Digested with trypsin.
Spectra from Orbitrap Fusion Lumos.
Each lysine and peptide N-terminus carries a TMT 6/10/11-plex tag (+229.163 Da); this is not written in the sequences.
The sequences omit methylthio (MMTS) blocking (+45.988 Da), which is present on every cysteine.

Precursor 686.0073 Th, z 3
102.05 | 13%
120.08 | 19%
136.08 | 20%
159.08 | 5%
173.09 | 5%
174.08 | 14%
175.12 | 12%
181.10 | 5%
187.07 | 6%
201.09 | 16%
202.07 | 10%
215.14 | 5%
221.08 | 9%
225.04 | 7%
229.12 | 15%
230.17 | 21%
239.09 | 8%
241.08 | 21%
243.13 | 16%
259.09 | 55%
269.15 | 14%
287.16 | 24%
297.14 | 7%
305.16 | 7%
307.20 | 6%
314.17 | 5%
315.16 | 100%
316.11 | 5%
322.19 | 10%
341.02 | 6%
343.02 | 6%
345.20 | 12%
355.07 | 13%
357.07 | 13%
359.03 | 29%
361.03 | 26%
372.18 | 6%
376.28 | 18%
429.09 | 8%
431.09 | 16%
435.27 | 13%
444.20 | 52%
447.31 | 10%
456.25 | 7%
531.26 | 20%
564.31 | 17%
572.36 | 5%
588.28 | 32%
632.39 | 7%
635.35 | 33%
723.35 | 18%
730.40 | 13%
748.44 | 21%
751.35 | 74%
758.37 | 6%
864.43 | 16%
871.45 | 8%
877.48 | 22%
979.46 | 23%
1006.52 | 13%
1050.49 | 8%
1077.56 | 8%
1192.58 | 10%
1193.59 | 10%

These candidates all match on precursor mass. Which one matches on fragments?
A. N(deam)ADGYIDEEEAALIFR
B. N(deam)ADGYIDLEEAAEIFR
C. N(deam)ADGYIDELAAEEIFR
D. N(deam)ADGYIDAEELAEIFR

Answer: D

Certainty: 0.99
Ions assigned:
102.05: imm(E)
120.08: imm(F)
136.08: imm(Y)
175.12: y1
230.17: intact tag
305.16: y2-NH3
314.17: ELA internal
316.11: DAE internal
322.19: y2
345.20: b1
372.18: EEL internal
435.27: y3
531.26: b3
564.31: y4
588.28: b4
635.35: y5
723.35: a5
748.44: y6
751.35: b5
864.43: b6
877.48: y7
979.46: b7
1006.52: y8
1050.49: b8
1077.56: y9
1192.58: y10
1193.59: y10+i